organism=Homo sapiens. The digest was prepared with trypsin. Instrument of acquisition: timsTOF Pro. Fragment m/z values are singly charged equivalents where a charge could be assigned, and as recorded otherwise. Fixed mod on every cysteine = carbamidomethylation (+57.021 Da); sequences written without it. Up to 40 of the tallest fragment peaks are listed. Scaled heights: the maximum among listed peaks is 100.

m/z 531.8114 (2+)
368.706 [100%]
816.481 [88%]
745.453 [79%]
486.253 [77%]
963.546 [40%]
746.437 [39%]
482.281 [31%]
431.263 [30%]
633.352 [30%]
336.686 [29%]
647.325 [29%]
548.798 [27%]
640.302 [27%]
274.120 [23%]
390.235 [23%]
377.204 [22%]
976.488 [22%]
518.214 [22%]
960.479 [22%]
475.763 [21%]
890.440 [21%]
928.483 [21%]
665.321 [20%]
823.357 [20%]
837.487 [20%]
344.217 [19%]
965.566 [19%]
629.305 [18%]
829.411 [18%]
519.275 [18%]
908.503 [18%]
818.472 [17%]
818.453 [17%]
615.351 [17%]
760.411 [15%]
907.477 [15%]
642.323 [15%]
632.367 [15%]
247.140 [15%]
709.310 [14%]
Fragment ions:
390.235	y3
519.275	y4
632.367	y5
745.453	y6
816.481	y7
963.546	y8
482.281	y8(2+)
247.140	b2
431.263	b4
486.253	internal LEN[Deamidated]K
Possible peptides:
1) VFAILEN[Deamidated]KK (confidence 80%)